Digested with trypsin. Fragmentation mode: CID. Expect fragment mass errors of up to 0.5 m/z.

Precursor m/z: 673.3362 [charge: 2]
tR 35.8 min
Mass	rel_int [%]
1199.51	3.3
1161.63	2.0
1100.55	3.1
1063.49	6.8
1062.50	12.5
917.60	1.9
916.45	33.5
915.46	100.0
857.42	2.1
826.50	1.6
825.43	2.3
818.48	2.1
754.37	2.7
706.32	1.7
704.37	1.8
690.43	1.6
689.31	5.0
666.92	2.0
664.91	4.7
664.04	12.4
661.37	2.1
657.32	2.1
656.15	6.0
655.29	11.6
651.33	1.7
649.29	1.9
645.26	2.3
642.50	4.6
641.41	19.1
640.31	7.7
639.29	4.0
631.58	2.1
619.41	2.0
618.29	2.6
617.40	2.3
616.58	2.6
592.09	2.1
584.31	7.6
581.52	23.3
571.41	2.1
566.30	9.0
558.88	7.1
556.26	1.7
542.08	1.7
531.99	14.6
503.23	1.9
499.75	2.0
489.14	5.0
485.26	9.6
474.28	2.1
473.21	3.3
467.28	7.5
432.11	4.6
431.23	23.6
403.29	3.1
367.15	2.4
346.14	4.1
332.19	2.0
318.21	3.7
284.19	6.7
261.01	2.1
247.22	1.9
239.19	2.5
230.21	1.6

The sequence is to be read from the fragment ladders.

The precursor at m/z 673.3362 with charge 2+ has a neutral mass of 1344.658 Da.

y series read C-terminus first; origin at water plus a proton (19.018):
y? 489.14: +470.12 = an unread stretch
y? 618.29: +129.15 = E
y? 689.31: +71.02 = A
y? 818.48: +129.17 = E
y? 915.46: +96.98 = P
y? 1062.50: +147.04 = possibly F, or M(+15.99)
y? 1161.63: +99.13 = V
Difference between MH+ and the last y ion: 184.04 = a gap consistent with A + L/I, or P + S

b fragments, read from the N-terminus, starting with one proton (1.007):
b? 284.19: +283.18 = a gap consistent with P + W
b? 431.23: +147.04 = possibly F, or M(+15.99)
b? 657.32: +226.09 = a gap consistent with E + P, or L/I + L/I
b? 857.42: +200.10 = a gap consistent with A + E, or L/I + S, or T + V
b? 1100.55: +243.13 = a gap consistent with D + K/Q, or E + N, or G + W, or R + S
b? 1199.51: +98.96 = V
Mass difference, last b ion to MH+ minus H2O: 128.14 = K/Q

Combined: [gap 184.04]V[gap 147.04]PEAE[gap 243.13]V(K/Q). These steps give only the mass of each gap.

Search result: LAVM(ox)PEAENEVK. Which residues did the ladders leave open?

Gap 184.04 -> LA (184.121)
Gap 147.04 -> M(ox) (147.035)
Gap 243.13 -> NE (243.086)
The whole peptide comes to 1344.660 Da, against 1344.658 measured.

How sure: 99%
Identified fragments: 489.14 y4, 618.29 y5, 689.31 y6, 818.48 y7, 915.46 y8, 1062.50 y9, 531.99 y9^2, 1161.63 y10, 581.52 y10^2, 284.19 b3, 431.23 b4, 657.32 b6, 857.42 b8, 1100.55 b10, 1199.51 b11, 639.29 b6-H2O, 403.29 a4, 664.04 prec-H2O^2, 432.11 b4 iso1, 690.43 y6 iso1, 916.45 y8 iso1, 1063.49 y9 iso1